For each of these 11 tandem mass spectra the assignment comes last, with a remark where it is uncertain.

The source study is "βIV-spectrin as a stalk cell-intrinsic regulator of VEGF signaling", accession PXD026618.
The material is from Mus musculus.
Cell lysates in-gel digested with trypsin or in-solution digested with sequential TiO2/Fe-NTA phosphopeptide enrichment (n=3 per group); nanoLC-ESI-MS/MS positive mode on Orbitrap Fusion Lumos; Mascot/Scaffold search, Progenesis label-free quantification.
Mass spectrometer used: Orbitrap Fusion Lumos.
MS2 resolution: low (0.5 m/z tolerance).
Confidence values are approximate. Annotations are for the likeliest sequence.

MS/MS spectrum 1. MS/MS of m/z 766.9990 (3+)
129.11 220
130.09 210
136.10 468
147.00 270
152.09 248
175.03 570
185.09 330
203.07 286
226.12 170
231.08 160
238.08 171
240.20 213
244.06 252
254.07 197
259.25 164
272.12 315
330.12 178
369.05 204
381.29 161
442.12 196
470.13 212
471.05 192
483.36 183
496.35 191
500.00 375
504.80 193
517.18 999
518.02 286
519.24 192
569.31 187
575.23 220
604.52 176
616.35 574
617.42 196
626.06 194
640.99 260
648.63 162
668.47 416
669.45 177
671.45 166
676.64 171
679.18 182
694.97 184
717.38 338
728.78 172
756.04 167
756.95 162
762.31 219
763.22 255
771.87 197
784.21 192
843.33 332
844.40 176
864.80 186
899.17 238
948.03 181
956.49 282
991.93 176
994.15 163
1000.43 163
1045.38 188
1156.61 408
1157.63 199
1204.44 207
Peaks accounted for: -
First choice: none found

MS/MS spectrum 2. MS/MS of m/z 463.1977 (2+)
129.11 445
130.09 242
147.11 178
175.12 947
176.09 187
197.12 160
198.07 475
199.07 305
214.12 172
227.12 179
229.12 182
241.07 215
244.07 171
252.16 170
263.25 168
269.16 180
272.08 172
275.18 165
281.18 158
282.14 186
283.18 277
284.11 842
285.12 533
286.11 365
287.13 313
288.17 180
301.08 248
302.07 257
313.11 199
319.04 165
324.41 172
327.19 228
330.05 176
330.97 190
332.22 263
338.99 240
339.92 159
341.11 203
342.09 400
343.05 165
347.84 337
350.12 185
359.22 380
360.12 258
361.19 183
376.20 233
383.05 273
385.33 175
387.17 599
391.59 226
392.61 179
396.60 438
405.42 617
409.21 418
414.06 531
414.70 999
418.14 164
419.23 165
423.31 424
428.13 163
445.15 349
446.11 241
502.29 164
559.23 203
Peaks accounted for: -
First choice: no reliable match

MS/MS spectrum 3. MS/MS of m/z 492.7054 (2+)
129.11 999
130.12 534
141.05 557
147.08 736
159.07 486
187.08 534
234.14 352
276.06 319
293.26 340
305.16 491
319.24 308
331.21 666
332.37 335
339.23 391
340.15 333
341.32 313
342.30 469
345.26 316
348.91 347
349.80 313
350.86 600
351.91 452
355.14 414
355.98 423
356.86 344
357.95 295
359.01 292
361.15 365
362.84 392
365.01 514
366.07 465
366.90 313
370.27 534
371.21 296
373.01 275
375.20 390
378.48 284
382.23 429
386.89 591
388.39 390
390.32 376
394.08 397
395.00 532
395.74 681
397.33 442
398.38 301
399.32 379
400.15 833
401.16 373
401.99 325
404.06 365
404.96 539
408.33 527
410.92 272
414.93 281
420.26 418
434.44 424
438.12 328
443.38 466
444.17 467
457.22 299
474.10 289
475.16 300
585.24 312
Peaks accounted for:
| m/z | ion |
|---|---|
| 147.08 | y1 +K |
| 234.14 | y2 +S |
| 331.21 | y3 +P |
| 457.22 | y8 2+ |
| 187.08 | b2 +AD |
| 159.07 | a2 |
| 444.17 | p-H3PO4 2+ |
First choice: ADDGKS[Phospho]PSK, 98%
Calculated monoisotopic mass: 983.3961 Da

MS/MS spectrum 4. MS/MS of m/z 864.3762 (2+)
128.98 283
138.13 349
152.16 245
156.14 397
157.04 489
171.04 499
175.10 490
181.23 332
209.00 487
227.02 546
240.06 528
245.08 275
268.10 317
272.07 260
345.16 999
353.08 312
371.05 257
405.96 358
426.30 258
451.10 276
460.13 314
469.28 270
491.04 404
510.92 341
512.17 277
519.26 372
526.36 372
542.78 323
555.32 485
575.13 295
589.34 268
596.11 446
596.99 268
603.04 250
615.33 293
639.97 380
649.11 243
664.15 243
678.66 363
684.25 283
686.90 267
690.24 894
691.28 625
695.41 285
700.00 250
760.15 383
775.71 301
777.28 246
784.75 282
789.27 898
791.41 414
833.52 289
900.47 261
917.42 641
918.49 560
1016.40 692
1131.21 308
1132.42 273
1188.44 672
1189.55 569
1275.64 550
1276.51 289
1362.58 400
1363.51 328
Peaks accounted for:
| m/z | ion |
|---|---|
| 175.10 | y1 +R |
| 345.16 | y3 +AV |
| 460.13 | y4 +D |
| 589.34 | y5 +E |
| 690.24 | y6 +T |
| 789.27 | y7 +V |
| 917.42 | y8 +Q |
| 1016.40 | y9 +V |
| 1188.44 | y11 +GD |
| 1275.64 | y12 +S |
| 1362.58 | y13 +S |
| 157.04 | y1-H2O |
| 900.47 | y8-NH3 |
| 171.04 | b2-H3PO4 |
| 268.10 | b3-H3PO4 |
| 684.25 | a7 |
| 1189.55 | y11 isotope |
| 1276.51 | y12 isotope |
| 1363.51 | y13 isotope |
First choice: ST[Phospho]PSSGDVQVTEDAVR, 75%; alternatively S[Phospho]TPSSGDVQVTEDAVR, 20%

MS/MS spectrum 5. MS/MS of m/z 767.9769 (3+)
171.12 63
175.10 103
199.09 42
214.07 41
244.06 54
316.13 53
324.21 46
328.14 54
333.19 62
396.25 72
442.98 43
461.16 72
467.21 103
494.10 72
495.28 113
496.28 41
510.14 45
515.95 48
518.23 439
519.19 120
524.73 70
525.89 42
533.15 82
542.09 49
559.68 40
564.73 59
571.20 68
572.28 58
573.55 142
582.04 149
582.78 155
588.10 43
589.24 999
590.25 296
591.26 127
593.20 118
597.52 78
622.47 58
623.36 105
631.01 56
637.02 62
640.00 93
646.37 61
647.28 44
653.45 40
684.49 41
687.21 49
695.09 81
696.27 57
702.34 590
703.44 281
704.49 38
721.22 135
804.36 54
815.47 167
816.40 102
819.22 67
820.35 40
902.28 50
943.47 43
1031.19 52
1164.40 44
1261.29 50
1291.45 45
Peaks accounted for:
| m/z | ion |
|---|---|
| 175.10 | y1 +R |
| 333.19 | y3 +SA |
| 461.16 | y4 +Q |
| 518.23 | y5 +G |
| 589.24 | y6 +A |
| 702.34 | y7 +I |
| 815.47 | y8 +L |
| 943.47 | y9 +Q |
| 244.06 | b2 +SR |
| 819.22 | b6 |
| 316.13 | y3-NH3 |
| 571.20 | y6-H2O |
| 494.10 | b4-H3PO4 |
| 593.20 | b5-H3PO4 |
| 721.22 | b6-H3PO4 |
| 902.28 | b7-H3PO4 |
| 573.55 | b9-H3PO4 2+ |
| 1261.29 | b10-H3PO4 |
| 695.09 | b11-H3PO4 2+ |
| 519.19 | y5 isotope |
| 590.25 | y6 isotope |
| 703.44 | y7 isotope |
| 816.40 | y8 isotope |
| 820.35 | b6 isotope |
First choice: SRT[Phospho]S[Phospho]VQT[Phospho]EDDQLIAGQSAR, 40%; alternatively S[Phospho]RTS[Phospho]VQT[Phospho]EDDQLIAGQSAR, 35%; alternatively S[Phospho]RT[Phospho]SVQT[Phospho]EDDQLIAGQSAR, 20%

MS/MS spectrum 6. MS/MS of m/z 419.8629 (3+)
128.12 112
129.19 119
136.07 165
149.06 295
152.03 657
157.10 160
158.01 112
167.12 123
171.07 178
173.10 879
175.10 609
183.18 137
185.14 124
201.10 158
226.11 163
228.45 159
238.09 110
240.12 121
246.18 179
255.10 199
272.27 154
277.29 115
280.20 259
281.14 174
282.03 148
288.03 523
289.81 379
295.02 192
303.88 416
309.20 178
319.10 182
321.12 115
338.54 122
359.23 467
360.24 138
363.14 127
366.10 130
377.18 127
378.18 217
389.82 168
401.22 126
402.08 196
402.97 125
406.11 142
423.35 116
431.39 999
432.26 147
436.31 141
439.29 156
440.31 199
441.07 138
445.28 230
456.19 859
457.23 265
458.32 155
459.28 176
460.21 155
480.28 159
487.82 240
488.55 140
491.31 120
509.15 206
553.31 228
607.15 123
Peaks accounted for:
| m/z | ion |
|---|---|
| 175.10 | y1 +R |
| 288.03 | y2 +I |
| 359.23 | y3 +A |
| 456.19 | y4 +P |
| 553.31 | y5 +P |
| 277.29 | y5 2+ |
| 201.10 | b2 +SL |
| 157.10 | y1-H2O |
| 173.10 | a2 |
| 360.24 | y3 isotope |
| 457.23 | y4 isotope |
First choice: SLT[Phospho]RS[Phospho]PPAIR, 75%; alternatively S[Phospho]LTRS[Phospho]PPAIR, 20%

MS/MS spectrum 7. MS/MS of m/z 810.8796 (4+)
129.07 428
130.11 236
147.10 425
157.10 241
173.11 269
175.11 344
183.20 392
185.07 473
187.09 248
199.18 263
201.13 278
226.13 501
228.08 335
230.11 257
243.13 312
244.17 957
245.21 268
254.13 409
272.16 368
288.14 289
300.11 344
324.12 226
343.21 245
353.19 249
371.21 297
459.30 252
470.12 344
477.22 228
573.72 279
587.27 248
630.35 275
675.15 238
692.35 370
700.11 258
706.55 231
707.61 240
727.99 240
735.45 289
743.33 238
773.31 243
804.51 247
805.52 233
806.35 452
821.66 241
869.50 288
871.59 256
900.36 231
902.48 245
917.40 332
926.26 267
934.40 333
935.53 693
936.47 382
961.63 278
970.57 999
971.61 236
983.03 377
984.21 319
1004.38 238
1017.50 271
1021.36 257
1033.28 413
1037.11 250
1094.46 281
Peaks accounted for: -
First choice: not identified

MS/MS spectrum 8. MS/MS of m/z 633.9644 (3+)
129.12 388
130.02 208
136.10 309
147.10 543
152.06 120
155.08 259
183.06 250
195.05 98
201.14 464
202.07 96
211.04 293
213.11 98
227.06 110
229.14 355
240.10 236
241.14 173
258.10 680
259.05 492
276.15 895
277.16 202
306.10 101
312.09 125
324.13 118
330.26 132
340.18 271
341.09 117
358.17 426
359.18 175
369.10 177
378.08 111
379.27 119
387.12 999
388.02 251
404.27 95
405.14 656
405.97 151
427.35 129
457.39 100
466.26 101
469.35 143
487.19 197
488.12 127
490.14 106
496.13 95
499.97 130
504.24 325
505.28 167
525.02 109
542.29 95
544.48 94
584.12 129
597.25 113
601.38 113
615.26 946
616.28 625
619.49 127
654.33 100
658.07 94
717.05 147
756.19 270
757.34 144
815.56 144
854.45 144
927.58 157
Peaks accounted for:
| m/z | ion |
|---|---|
| 147.10 | y1 +K |
| 276.15 | y2 +E |
| 504.24 | y4 +DI |
| 927.58 | y7 +T[Phospho]LE |
| 542.29 | y8 2+ +R |
| 201.14 | b2 +SI |
| 129.12 | y1-H2O |
| 183.06 | b2-H2O |
| 487.19 | b8 2+ or y4-NH3 |
| 601.38 | p-H3PO4 3+ |
First choice: SILDDC[Carbamidomethyl]IRT[Phospho]LEDIEK, 90%; alternatively S[Phospho]ILDDC[Carbamidomethyl]IRTLEDIEK, 5%
Calculated monoisotopic mass: 1898.8697 Da

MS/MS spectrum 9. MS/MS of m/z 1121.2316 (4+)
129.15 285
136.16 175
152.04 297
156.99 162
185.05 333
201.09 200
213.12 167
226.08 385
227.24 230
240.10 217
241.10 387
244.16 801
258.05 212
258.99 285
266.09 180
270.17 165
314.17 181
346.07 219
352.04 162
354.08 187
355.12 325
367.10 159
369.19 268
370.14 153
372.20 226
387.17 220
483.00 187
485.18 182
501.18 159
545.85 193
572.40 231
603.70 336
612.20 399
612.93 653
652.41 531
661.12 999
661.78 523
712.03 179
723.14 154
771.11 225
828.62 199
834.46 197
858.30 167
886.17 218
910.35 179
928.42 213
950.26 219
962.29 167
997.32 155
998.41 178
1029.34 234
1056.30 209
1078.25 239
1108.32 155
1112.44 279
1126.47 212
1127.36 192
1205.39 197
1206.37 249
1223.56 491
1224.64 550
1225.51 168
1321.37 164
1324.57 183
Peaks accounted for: -
First choice: no reliable match

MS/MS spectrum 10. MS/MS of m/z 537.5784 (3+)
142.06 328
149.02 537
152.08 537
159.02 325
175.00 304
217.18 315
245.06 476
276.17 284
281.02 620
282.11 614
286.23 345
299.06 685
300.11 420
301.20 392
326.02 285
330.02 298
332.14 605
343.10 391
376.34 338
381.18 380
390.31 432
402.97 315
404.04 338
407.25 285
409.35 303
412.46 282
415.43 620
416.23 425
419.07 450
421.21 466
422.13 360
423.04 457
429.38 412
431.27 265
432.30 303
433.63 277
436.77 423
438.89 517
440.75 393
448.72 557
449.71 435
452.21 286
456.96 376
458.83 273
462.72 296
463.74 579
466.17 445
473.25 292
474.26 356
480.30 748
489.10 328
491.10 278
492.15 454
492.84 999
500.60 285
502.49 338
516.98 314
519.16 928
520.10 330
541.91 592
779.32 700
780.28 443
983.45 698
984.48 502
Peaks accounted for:
| m/z | ion |
|---|---|
| 175.00 | y1 +R |
| 431.27 | b4 |
| 480.30 | y4-H3PO4 |
| 159.02 | a2 |
First choice: VSDEVGFGLEHVS[Phospho]R, 99%
Calculated monoisotopic mass: 1609.7138 Da

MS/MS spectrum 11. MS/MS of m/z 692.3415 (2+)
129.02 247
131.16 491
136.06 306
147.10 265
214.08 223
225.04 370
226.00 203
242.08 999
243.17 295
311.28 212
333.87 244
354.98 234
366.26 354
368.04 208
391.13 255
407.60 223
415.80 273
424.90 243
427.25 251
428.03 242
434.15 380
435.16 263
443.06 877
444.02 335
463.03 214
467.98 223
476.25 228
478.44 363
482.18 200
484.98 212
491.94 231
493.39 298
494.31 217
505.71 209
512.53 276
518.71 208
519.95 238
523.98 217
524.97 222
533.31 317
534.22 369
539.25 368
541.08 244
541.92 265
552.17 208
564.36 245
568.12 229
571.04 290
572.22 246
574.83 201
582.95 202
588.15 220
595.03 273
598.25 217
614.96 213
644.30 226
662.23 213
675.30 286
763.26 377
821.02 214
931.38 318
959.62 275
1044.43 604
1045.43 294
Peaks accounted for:
| m/z | ion |
|---|---|
| 147.10 | y1 +K |
| 434.15 | y4 +GTE |
| 533.31 | y5 +V |
| 662.23 | y6 +E |
| 763.26 | y7 +T |
| 242.08 | b2 +LQ |
| 129.02 | y1-H2O |
| 644.30 | y6-H2O |
| 931.38 | y9-H3PO4 |
| 1044.43 | y10-H3PO4 |
| 225.04 | b2-NH3 |
| 214.08 | a2 |
| 1045.43 | y10-H3PO4 isotope |
First choice: LQLS[Phospho]VTEVGTEK, 99%
Calculated monoisotopic mass: 1382.6694 Da